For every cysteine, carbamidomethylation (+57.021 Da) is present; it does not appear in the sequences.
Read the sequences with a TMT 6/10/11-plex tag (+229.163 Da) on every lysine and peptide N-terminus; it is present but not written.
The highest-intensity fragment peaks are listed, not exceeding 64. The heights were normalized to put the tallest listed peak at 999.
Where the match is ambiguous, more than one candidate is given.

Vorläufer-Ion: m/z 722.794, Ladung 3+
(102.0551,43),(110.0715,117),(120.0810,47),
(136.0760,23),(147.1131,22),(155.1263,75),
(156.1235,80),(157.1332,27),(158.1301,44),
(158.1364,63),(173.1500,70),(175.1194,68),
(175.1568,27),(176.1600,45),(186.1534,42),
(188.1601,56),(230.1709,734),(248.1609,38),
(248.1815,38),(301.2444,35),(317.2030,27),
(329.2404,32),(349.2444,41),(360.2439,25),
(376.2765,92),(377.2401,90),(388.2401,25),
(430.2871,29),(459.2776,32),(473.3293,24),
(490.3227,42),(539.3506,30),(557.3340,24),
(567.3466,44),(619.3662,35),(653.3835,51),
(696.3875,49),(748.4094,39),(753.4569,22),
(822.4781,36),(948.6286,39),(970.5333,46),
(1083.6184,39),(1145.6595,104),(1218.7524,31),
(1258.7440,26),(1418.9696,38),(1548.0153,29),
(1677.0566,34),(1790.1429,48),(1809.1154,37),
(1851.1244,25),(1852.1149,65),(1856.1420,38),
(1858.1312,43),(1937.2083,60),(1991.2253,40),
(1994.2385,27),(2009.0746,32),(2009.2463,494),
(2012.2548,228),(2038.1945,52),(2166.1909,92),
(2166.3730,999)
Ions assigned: 102.0551 [E immonium], 120.0810 [F immonium], 230.1709 [whole tag], 349.2444 [a1], 376.2765 [y1], 377.2401 [b1], 490.3227 [b2], 619.3662 [b3], 748.4094 [b4], 948.6286 [y5], 1218.7524 [b6], 1258.7440 [b7-17], 1418.9696 [y7], 1548.0153 [y8], 1677.0566 [y9], 1790.1429 [y10], 2166.3730 [precursor]
Peptide: FIEELKGGTKK
Confidence in the match: 90%
Not ruled out: -
Formula: C89[13C]16H176N18[15N]4O25
Backbone bonds with an ion: 6 of 10
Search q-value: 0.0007
Organism: Homo sapiens

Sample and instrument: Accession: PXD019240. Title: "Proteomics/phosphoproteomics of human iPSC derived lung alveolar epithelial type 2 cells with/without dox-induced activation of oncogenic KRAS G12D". The sample analysed here came from Homo sapiens. Sample details: strain: iPSC line with NKX2-1 GFP and SFTPC tdTomato reporters; material: iPSC-derived alveolar epithelial type 2 cells; genotype: doxycycline-inducible KRAS G12D in AAVS1; extract: whole proteome; tmt mix: doxycycline vs vehicle. Cleaved with trypsin. The instrument in this experiment was Q Exactive HF-X. The peak lists were processed by MaxQuant, which moves fragments of known charge to their 1+ m/z.